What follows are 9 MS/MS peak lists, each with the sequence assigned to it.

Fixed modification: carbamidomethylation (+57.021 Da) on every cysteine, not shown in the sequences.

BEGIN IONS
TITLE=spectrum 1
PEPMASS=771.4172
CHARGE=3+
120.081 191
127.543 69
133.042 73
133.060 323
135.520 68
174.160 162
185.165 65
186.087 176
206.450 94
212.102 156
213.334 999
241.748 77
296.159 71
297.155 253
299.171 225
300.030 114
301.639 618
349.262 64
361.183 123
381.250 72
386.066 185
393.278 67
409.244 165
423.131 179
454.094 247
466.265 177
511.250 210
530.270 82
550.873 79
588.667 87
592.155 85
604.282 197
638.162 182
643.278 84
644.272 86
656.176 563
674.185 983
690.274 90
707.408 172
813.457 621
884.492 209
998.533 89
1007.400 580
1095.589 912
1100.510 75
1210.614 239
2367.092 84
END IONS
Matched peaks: y7 (813.457), y8 (884.492), y9 (998.533), y10 (1095.589), y11 (1210.614), b3 (296.159), b4 (409.244), b5 (466.265), b7 (707.408), a4 (381.250), internal PAQ (297.155), internal LGQ (299.171), internal PAQVD (511.250)
Candidates, best first:
#1 (pyro)-QALLGQLPAQVDPNAPNVQVTR (prob. 90%)
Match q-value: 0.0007
Precursor neutral mass: 2311.230 Da

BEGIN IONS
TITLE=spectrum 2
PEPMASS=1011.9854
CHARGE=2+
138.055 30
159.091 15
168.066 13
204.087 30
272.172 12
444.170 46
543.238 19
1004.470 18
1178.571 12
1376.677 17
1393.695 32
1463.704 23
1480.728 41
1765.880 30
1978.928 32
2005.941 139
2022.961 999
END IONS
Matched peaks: y2 (272.172), y12 (1393.695), y13 (1480.728), y15 (1765.880), b3 (444.170), b4 (543.238), y10-NH3 (1178.571), y12-NH3 (1376.677), y13-NH3 (1463.704), p (2022.961), imm(W) (159.091)
Candidates, best first:
#1 CPWVSPTPAENCPVRPR (prob. 90%)
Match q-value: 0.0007
Precursor neutral mass: 2021.956 Da

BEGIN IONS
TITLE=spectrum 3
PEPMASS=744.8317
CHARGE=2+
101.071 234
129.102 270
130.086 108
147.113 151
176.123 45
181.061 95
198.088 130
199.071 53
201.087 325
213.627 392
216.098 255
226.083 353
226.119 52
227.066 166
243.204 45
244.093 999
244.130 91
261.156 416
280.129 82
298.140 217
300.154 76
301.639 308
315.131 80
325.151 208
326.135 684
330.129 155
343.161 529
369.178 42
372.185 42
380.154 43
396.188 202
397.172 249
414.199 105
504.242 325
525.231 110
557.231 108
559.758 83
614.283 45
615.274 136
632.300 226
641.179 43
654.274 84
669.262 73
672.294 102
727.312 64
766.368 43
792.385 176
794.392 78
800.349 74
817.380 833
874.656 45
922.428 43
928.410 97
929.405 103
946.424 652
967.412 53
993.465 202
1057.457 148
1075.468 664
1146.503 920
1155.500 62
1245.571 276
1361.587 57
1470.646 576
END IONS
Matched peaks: y1 (147.113), y2 (261.156), y4 (504.242), y5 (632.300), y7 (817.380), y8 (946.424), y9 (1075.468), y10 (1146.503), y11 (1245.571), b2 (244.093), b3 (343.161), b4 (414.199), y1-H2O (129.102), y1-NH3 (130.086), y2-NH3 (244.130), y3-H2O (372.185), y5-NH3 (615.274), y7-NH3 (800.349), y8-H2O (928.410), y8-NH3 (929.405), y9-H2O (1057.457), b2-H2O (226.083), b2-NH3 (227.066), b3-H2O (325.151), b3-NH3 (326.135), b4-H2O (396.188), b4-NH3 (397.172), b5-H2O (525.231), b6-H2O (654.274), b9-H2O (967.412), a1 (101.071), a2 (216.098), internal AE (201.087), internal VAE (300.154), internal EGQ (315.131), internal AEE (330.129)
Candidates, best first:
#1 QDVAEEGQQNENK (prob. 99%)
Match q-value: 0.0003
Precursor neutral mass: 1487.649 Da

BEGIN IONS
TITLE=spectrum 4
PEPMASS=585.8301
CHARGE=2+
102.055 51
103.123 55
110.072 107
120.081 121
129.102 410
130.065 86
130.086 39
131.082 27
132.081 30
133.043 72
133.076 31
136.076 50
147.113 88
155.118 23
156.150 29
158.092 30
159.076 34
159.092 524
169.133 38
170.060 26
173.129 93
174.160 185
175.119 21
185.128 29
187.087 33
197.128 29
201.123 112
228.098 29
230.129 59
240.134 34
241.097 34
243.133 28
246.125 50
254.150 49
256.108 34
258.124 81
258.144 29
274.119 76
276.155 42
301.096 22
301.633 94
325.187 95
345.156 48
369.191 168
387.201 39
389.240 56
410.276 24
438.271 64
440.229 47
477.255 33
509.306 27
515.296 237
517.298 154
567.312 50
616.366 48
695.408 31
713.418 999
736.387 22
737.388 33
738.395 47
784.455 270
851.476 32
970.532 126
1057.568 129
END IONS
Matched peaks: y1 (147.113), y2 (276.155), y3 (389.240), y5 (517.298), y6 (616.366), y7 (713.418), y8 (784.455), y9 (970.532), y10 (1057.568), b2 (201.123), b3 (387.201), y1-H2O (129.102), y1-NH3 (130.086), y2-H2O (258.144), y7-H2O (695.408), y9-NH3++ (477.255), b3-H2O (369.191), b4-H2O (440.229), a2 (173.129), internal PV-CO (169.133), internal AL (185.128), internal PV (197.128), internal WA-CO (230.129), internal LE (243.133), internal SW-CO (246.125), internal PVG (254.150), internal SW-H2O (256.108), internal WA (258.124), internal SW (274.119), internal APVG (325.187), internal SWA (345.156), internal PVGAL (438.271), internal PVGALE (567.312), imm(E) (102.055), imm(W) (159.092)
Candidates, best first:
#1 ISWAPVGALEK (prob. 99%)
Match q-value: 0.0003
Precursor neutral mass: 1169.646 Da

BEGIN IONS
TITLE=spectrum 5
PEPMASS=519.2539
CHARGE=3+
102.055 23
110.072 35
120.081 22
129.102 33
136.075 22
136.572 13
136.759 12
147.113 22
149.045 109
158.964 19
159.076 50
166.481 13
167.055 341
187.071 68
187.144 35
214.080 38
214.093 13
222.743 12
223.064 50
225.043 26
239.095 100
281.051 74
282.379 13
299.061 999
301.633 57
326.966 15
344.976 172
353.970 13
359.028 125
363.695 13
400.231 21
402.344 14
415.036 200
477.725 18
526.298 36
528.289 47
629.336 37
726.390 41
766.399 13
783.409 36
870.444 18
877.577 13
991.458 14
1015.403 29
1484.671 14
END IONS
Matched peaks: y4 (400.231), y6 (528.289), y7 (629.336), y8 (726.390), y8++ (363.695), y9 (783.409), y10 (870.444), b2 (187.071), a2 (159.076), imm(E) (102.055)
Candidates, best first:
#1 GEIGSAGNSGPTGAAGPR (prob. 90%)
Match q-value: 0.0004
Taxon: Xenopus laevis
Precursor neutral mass: 1554.740 Da

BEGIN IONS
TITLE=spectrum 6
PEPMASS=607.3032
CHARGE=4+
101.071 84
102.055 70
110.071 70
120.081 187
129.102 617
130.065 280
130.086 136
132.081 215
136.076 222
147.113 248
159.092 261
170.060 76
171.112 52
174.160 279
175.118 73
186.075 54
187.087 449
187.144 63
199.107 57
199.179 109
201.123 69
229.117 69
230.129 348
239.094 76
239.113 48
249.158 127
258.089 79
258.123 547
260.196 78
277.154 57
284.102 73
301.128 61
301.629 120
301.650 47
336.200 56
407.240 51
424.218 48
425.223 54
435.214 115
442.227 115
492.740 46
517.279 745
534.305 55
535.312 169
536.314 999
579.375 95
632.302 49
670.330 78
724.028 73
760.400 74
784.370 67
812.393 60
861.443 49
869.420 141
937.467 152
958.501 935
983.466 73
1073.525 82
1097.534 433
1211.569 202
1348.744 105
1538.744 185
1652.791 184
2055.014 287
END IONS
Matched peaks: y1 (147.113), y2 (260.196), y4 (517.279), y5 (632.302), y6 (760.400), y7 (861.443), y8 (958.501), y9 (1073.525), y18 (2055.014), b2 (258.123), y1-H2O (129.102), y1-NH3 (130.086), a2 (230.129), internal NPGR (425.223), internal DPTK (442.227), internal PGRPFD (670.330), imm(Q) (101.071), imm(F) (120.081), imm(W) (159.092)
Candidates, best first:
#1 AWNPGRPFDQALDPTKDPCLK (prob. 99%)
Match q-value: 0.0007
Taxon: Xenopus laevis
Precursor neutral mass: 2425.184 Da

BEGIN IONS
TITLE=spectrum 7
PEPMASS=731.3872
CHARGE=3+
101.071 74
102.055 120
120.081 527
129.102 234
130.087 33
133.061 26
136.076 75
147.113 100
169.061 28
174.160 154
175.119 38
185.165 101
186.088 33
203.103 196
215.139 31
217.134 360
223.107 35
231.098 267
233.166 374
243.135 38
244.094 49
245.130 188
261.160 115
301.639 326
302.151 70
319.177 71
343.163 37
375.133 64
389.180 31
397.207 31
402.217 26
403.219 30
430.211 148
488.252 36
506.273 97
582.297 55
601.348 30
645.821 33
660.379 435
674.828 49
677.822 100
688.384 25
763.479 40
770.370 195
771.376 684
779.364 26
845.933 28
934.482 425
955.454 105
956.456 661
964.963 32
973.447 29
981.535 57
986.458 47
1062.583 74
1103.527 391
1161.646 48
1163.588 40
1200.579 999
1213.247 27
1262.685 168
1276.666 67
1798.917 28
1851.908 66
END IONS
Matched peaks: y1 (175.119), y4 (506.273), y8 (934.482), y9 (1062.583), y10 (1161.646), y11 (1262.685), y12++ (688.384), y17++ (981.535), b2 (231.098), y4-NH3++ (245.130), y5-H2O (601.348), a2 (203.103), internal EVN (343.163), internal NEM (375.133), imm(E) (102.055), imm(F) (120.081)
Candidates, best first:
#1 TEVNEMLITVKPSMIPSFR (prob. 90%)
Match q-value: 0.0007
Precursor neutral mass: 2191.140 Da

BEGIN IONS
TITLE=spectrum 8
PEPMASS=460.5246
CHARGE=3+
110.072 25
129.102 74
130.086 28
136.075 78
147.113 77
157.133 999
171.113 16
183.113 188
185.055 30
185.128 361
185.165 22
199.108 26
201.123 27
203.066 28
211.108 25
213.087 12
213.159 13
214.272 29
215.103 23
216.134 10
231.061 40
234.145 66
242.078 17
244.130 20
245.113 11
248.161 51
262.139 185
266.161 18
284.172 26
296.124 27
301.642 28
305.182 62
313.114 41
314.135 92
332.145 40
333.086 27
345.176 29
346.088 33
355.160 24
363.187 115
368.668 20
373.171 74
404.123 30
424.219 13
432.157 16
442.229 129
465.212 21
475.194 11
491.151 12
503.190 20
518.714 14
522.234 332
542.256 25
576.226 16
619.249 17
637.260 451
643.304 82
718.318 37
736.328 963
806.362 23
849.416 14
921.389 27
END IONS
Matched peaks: y1 (147.113), y2 (284.172), y4 (542.256), y5 (643.304), y6 (806.362), y7 (921.389), y8++ (518.714), y9++ (576.226), y1-H2O (129.102), y1-NH3 (130.086), y2-H2O (266.161), b2-H2O (211.108), a2 (201.123), imm(H) (110.072), imm(Y) (136.075)
Candidates, best first:
#1 EVDDDYTEEHK (prob. 90%)
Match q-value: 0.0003
Precursor neutral mass: 1378.552 Da

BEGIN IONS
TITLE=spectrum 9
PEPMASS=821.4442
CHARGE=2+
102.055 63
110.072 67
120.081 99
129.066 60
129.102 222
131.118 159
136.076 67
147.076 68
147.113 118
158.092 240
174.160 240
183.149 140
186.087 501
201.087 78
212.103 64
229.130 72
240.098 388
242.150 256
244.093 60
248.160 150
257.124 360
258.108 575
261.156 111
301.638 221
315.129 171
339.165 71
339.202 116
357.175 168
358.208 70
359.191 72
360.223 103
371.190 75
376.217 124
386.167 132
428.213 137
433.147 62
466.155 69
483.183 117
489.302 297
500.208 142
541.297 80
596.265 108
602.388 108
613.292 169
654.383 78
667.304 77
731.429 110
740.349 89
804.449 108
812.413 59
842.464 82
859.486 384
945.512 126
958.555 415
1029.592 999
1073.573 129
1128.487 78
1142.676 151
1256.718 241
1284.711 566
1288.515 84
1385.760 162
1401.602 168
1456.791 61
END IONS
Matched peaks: y1 (147.113), y2 (248.160), y3 (376.217), y4 (489.302), y5 (602.388), y6 (731.429), y7 (859.486), y8 (958.555), y9 (1029.592), y10 (1142.676), y11 (1256.718), y12 (1385.760), y13 (1456.791), b2 (186.087), b3 (257.124), b4 (386.167), b5 (500.208), b6 (613.292), y1-H2O (129.102), y3-H2O (358.208), y3-NH3 (359.191), y7-NH3 (842.464), b3-NH3 (240.098), b5-NH3 (483.183), b6-NH3 (596.265), b7-NH3 (667.304), a2 (158.092), a3 (229.130), internal AE (201.087), internal LQ (242.150), internal EN (244.093), internal QE (258.108), internal AEN (315.129), internal ENI-H2O (339.165), internal ENI (357.175), internal QEI (371.190), internal AENI (428.213), imm(E) (102.055)
Candidates, best first:
#1 NAAENIAVQEILQTK (prob. 99%)
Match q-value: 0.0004
Precursor neutral mass: 1640.874 Da

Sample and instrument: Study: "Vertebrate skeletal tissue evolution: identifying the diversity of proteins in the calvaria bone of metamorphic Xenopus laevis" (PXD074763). The sample originates from Xenopus laevis. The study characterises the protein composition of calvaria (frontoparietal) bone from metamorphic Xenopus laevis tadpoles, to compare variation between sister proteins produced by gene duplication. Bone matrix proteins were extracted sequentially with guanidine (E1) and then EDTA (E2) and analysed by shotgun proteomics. The sample was digested using trypsin. Instrument: Q Exactive HF-X. Note that fragments of known charge are reported as if singly charged.